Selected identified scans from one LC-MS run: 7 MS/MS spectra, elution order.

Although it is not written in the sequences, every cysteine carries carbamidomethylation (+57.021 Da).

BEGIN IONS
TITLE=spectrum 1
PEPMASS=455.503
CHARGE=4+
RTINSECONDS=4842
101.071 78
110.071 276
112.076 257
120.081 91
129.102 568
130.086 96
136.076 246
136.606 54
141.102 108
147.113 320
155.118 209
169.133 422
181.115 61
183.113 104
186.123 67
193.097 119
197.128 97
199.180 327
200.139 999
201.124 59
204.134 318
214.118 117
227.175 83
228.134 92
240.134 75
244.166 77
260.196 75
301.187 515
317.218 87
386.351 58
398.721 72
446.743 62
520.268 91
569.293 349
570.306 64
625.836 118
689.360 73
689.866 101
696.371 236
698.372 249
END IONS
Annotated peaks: y1 +K = 147.11, y2 +G = 204.13, y3 +P = 301.19, y6 +EMK = 689.36, y9^2+ +HNV = 520.27, y13^2+ = 698.37, y15^4+ +PV = 398.72, b2 +NI = 228.13, y1-H2O = 129.10, y1-NH3 = 130.09, y2-H2O = 186.12, y13-NH3^2+ = 689.87, a2 = 200.14, PV-CO internal = 169.13, TV-H2O internal = 183.11, PV internal = 197.13, TV internal = 201.12, NV internal = 214.12, immonium H = 110.07
Interpretation: NIPVGTVVHNVEMKPGK
Confidence: 0.90
Theoretical neutral mass: 1817.9822 Da | Bond coverage: 7 of 16

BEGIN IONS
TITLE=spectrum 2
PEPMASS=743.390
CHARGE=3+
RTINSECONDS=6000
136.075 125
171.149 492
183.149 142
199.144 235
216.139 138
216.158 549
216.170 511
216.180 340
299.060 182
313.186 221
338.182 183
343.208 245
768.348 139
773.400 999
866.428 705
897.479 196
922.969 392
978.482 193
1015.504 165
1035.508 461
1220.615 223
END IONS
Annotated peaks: y2 +YR = 338.18, y6 = 768.35, y8 +PI = 978.48, y9 +G = 1035.51, y11 +GK = 1220.62, y14^2+ +PID = 773.40, y16^2+ +GE = 866.43, y17^2+ +L = 922.97, y19^2+ +NA = 1015.50, b2 +VV = 199.14, b3 +N = 313.19, a2 = 171.15, immonium Y = 136.08
Interpretation: VVNALGEPIDGKGPIEATEYR
Confidence: 0.99
Theoretical neutral mass: 2227.1485 Da | Bond coverage: 10 of 20

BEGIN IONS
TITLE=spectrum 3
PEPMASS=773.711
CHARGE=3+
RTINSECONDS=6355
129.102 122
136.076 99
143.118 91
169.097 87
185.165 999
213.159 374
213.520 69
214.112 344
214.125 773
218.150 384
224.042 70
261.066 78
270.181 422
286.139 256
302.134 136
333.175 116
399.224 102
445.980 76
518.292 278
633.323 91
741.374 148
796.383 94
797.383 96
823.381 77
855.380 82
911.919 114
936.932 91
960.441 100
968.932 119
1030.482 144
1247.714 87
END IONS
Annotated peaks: y2 +AK = 218.15, y3 +D = 333.18, y5 +GK = 518.29, y6 +D = 633.32, y7 +Y = 796.38, y9 +AY = 1030.48, y18^2+ = 968.93, b2 +VI = 213.16, b3 +G = 270.18, y1-H2O = 129.10, y18-CH4SO^2+ = 936.93, a2 = 185.17, GID internal = 286.14, IGID internal = 399.22, immonium Y = 136.08, y7 iso1 = 797.38
Interpretation: VIGIDLGTTNSAM[+15.9949]AYYDGKDAK
Confidence: 0.90
Theoretical neutral mass: 2318.1100 Da | Bond coverage: 9 of 21

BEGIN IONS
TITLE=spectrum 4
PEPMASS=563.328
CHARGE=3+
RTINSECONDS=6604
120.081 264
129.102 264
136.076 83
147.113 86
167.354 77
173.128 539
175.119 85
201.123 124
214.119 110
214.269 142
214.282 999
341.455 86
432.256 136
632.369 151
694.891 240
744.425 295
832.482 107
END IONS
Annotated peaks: y1 +R = 175.12, y4 +SVA = 432.26, y6 +SI = 632.37, y8 +SI = 832.48, y14^2+ = 694.89, y15^2+ +V = 744.43, b2 +SL = 201.12, a2 = 173.13, VN internal = 214.12
Interpretation: SLVNLGGSKSISISVAR
Confidence: 0.90
Theoretical neutral mass: 1686.9628 Da | Bond coverage: 6 of 16

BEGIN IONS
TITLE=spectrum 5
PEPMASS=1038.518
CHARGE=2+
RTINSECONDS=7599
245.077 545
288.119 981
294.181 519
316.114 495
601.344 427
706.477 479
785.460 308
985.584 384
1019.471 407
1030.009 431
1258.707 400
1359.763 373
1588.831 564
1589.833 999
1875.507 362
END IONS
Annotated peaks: y2 +FK = 294.18, y5 +HAV = 601.34, y7 +LA = 785.46, y9 +TV = 985.58, y12 +TTA = 1258.71, y13 +T = 1359.76, y16 +GDG = 1588.83, b3 +TAD = 288.12, prec-NH3^2+ = 1030.01, DE internal = 245.08, ADE internal = 316.11, y16 iso1 = 1589.83
Interpretation: TADEAGDGTTTATVLAHAVFK
Confidence: 0.90
Theoretical neutral mass: 2075.0171 Da | Bond coverage: 8 of 20

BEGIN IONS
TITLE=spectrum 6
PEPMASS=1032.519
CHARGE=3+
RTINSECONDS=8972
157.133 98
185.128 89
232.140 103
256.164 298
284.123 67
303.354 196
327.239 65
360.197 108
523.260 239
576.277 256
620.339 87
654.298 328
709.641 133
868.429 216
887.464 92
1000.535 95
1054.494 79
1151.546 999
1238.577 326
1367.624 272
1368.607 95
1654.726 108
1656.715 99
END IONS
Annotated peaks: y2 +GR = 232.14, y3 +Q = 360.20, y4 +Y = 523.26, y5 +M = 654.30, y7 +TI = 868.43, y9 +GE = 1054.49, y10 +P = 1151.55, y10^2+ = 576.28, y11 +S = 1238.58, y12 +E = 1367.62, y15 +GTE = 1654.73, b2 +AL = 185.13, b3 +A = 256.16, b10 = 887.46, a2 = 157.13, PGE internal = 284.12
Interpretation: ALAVGASSVMIGSLLAGTEESPGETIMYQGR
Confidence: 0.90
Theoretical neutral mass: 3094.5315 Da | Bond coverage: 13 of 30

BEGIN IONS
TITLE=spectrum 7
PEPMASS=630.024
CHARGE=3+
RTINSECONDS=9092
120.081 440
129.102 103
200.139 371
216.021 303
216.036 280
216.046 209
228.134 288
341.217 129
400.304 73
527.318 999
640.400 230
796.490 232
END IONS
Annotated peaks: y5 = 527.32, y6 +L = 640.40, y8 +GV = 796.49, b2 +NI = 228.13, b3 +I = 341.22, y1-H2O = 129.10, a2 = 200.14, immonium F = 120.08
Interpretation: NIIFLSADAFGVLPPVSK
Confidence: 0.90
Theoretical neutral mass: 1887.0506 Da | Bond coverage: 5 of 17

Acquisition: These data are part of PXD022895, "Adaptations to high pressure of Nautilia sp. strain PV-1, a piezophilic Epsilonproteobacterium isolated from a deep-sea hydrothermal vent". Sample from Nautilia sp. PV-1. The study examines how hydrostatic pressure affects protein expression in a piezophilic, thermophilic, chemolithoautotrophic deep-sea vent bacterium. Cells were grown in a high-pressure continuous culture at high pressure (20 MPa) and low pressure, and in low-pressure batch culture, and compared by label-free spectral-counting proteomics with two biological and two technical replicates. Cells lysed in Laemmli buffer with sonication and urea, SDS-PAGE gel bands trypsin-digested, peptides desalted on a precolumn and separated on a 75 µm nano column; label-free spectral counting on Q Exactive HF with nanoelectrospray. Experimental condition: strain: PV-1; material: cells; genome: NZ_CP026530. Cleavage enzyme: trypsin. The instrument used was Q Exactive HF.